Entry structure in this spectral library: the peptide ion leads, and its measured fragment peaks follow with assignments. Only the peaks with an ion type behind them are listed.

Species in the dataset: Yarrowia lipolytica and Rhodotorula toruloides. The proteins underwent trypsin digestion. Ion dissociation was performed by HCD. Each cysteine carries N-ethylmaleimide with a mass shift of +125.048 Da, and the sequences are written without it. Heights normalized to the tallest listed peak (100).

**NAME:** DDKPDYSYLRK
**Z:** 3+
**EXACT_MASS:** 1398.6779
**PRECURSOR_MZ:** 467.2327
#M/Z	I	label
129.101	65	y1-H2O
130.085	18	y1-NH3
136.075	87	imm(Y)
147.112	22	y1
203.064	9	a2
213.086	12	PD internal
244.128	8	DK internal
333.700	15	y5^2+
376.151	9	PDY internal
390.548	16	y9^3+
415.231	19	y6^2+
416.297	38	y3
428.890	34	y10^3+
461.229	10	prec-H2O^3+
521.272	100	y8^2+
571.235	37	b5
579.361	62	y4
585.319	23	y9^2+
642.831	12	y10^2+
666.394	57	y5
734.303	22	b6
821.324	9	b7
829.459	25	y6
944.486	17	y7
1041.536	12	y8
Confidence in the match: 99%

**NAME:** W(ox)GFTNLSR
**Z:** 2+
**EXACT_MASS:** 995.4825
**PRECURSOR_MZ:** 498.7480
#M/Z	I	label
120.080	4	imm(F)
159.091	1	imm(W)
175.086	2	a1
175.118	5	y1
242.092	10	b2-H2O
245.125	1	y2-NH3
260.103	1	b2
262.150	2	y2
389.164	2	b3-H2O
489.277	5	y4
489.743	100	prec-H2O^2+
590.325	7	y5
737.392	15	y6
794.413	10	y7
Confidence in the match: 90%

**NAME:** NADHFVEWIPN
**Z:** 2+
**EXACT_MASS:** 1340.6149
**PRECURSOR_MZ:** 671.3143
#M/Z	I	label
133.060	3	y1
159.092	2	imm(W)
212.104	1	y2-H2O
213.087	7	y2-NH3
230.113	100	y2
343.196	3	y3
438.174	4	b4
557.246	3	a5
585.241	8	b5
656.316	1	a6
684.310	10	b6
813.352	17	b7
971.432	6	a8
981.422	1	b8-H2O
982.397	2	b8-NH3
999.429	36	b8
1084.519	6	a9
1095.495	3	b9-NH3
1112.514	47	b9
Confidence in the match: 99%